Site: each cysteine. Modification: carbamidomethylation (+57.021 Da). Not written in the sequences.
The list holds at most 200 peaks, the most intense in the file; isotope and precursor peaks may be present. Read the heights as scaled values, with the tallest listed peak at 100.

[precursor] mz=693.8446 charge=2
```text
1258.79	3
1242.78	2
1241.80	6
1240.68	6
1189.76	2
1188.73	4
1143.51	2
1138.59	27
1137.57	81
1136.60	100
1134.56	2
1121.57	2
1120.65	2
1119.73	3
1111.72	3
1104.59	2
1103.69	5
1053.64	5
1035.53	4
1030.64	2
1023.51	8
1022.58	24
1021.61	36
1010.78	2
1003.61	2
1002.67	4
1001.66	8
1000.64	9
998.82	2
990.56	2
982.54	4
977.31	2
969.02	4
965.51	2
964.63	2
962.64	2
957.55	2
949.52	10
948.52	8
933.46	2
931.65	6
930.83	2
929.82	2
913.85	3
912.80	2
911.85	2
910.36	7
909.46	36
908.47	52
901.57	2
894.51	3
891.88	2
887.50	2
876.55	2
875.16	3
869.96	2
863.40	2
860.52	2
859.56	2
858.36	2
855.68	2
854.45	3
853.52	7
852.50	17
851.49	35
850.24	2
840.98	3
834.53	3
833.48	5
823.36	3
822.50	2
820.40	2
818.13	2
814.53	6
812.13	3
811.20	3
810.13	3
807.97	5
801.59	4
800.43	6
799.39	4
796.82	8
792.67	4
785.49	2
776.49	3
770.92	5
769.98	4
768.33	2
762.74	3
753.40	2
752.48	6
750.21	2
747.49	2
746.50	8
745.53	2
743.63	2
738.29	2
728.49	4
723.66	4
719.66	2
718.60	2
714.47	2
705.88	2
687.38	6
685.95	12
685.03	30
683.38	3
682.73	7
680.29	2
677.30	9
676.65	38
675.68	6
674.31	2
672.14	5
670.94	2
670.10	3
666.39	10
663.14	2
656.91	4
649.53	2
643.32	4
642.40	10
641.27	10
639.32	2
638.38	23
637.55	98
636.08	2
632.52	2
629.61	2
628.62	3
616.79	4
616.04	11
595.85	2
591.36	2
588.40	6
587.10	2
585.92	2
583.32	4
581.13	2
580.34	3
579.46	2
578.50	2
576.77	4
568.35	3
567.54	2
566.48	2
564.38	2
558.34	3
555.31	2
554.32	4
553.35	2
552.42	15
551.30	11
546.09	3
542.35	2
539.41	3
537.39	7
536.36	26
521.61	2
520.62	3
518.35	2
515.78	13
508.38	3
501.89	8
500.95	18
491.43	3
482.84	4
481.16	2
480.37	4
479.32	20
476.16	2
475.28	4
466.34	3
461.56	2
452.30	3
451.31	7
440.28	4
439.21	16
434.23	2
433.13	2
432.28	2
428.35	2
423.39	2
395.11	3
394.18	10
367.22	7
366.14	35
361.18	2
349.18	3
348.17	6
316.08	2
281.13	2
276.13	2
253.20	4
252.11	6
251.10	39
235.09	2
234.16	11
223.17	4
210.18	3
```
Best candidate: IHDLGPLSDYEK
P(correct): 0.99
Other possibilities: n/a
PTMs: none
Chemical formula: C62H95N15O21
Intensity explained: 52%
Fragment annotation: 1136.60 y10, 637.55 y11++, 1137.57 y10 isotope, 908.47 y8, 251.10 b2, 1021.61 y9, 909.46 y8 isotope, 366.14 b3, 851.49 y7, 685.03 p-H2O++, 536.36 b5, 1022.58 y9 isotope, 479.32 b4, 852.50 y7 isotope, 439.21 y3, 234.16 b2-NH3, 641.27 y5, 746.50 b7, 948.52 b9, 537.39 b5 isotope, 367.22 b3 isotope, 451.31 a4, 348.17 b3-H2O, 1240.68 b11, 223.17 a2, 728.49 b7-H2O, 480.37 b4 isotope, 554.32 y4, 440.28 y3 isotope, 508.38 a5, 276.13 y2, 518.35 b5-H2O, 747.49 b7 isotope, 555.31 y4 isotope

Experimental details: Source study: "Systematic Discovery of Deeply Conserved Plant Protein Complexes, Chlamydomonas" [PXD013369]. Organism: Chlamydomonas reinhardtii. Sample details: run type: fraction series; strain: UTEX 2337 (cell wall-less); material: whole cells; extract: nuclear extract (CelLytic PN kit); method: size exclusion fractionation (BioSep-SEC-s4000), Orbitrap Fusion; fraction: 34. Proteolytic enzyme: trypsin. Fragments were measured at unit resolution, so match them within 0.5 m/z.